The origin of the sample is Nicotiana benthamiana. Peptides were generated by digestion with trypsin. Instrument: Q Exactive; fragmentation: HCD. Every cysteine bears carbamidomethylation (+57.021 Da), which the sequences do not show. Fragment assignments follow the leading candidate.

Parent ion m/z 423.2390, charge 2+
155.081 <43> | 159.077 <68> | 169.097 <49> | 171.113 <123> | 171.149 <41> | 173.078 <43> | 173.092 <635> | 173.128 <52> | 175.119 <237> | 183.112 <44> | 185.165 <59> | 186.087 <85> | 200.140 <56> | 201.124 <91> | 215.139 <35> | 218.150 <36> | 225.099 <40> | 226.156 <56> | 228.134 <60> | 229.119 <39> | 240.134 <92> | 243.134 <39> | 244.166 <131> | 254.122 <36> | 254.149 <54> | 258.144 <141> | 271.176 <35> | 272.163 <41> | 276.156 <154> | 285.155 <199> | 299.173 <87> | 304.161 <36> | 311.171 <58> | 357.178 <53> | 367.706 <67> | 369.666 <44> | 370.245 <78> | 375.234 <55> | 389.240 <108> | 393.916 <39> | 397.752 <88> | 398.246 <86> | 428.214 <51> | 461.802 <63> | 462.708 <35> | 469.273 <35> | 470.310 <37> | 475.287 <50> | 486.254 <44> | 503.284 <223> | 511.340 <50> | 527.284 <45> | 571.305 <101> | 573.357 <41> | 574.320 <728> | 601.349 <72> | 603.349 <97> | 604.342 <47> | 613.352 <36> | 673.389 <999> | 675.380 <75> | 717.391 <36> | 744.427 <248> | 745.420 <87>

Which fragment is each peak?
y2 +EK at 276.156; y3 +L at 389.240; y4 +N at 503.284; y5 +A at 574.320; y6 +V at 673.389; y7 +A at 744.427; b2 +TA at 173.092; b3 +V at 272.163; y2-H2O at 258.144; y4-NH3 at 486.254; b2-H2O at 155.081; b3-H2O at 254.149; a3 at 244.166; int. AV at 171.113; int. AN at 186.087; int. NL-CO at 200.140; int. LE-CO at 215.139; int. NL at 228.134; int. LE at 243.134; int. VAN at 285.155; int. ANL at 299.173; int. NLE at 357.178; int. ANLE at 428.214

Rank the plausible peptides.
TAVANLEK
Assignment confidence: secure